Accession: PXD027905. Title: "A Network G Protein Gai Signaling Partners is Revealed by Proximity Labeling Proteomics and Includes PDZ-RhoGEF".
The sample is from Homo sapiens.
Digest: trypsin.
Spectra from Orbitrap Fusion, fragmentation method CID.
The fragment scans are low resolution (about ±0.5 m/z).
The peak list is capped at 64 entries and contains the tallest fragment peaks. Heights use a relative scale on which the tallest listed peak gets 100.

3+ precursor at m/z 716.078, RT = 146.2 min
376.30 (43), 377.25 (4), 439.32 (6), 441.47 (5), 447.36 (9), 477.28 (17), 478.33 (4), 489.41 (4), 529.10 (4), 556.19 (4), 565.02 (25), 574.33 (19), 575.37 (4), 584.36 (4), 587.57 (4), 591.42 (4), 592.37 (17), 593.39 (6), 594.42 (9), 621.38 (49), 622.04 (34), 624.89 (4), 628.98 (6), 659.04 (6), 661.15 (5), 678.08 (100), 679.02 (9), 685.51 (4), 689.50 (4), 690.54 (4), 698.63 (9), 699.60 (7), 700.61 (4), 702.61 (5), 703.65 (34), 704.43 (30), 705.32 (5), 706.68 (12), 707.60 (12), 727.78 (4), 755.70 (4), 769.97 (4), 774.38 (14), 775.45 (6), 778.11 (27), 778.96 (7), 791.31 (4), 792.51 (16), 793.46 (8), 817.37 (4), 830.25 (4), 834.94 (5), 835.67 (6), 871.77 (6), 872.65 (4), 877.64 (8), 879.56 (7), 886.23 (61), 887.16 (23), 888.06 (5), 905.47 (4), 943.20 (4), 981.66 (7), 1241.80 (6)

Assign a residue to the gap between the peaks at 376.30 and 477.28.
Here the gap is 100.98, a match for threonine (T) with its residue mass of 101.05.

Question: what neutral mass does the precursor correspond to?
With 1.00728 as the proton mass, (m/z − 1.00728) × 3 = 2145.212 Da.

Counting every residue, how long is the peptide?
14 residues in total.

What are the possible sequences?
[+229.1629]-LYIAYQFLLAEDTK[+229.1629] - very high

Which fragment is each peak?
376.30 is y1, 477.28 is y2, 592.37 is y3, 792.51 is y5, 905.47 is y6, 981.66 is b6, 565.02 is b7²⁺, 1241.80 is b8, 621.38 is b8²⁺, 678.08 is b9²⁺, 778.11 is b11²⁺, 886.23 is b13²⁺, 774.38 is y5-H2O, 591.42 is a3, 574.33 is y3-H2O or y8-H2O²⁺, 377.25 is y1 iso1, 593.39 is y3 iso1, 793.46 is y5 iso1

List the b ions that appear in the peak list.
b6, b7, b8, b9, b11 and b13.

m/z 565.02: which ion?
The ion b7²⁺ accounts for m/z 565.02: the first 7 residues (LYIAYQF), charge 2+.

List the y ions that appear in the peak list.
y1, y2, y3, y5 and y6.

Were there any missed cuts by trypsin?
No site was missed.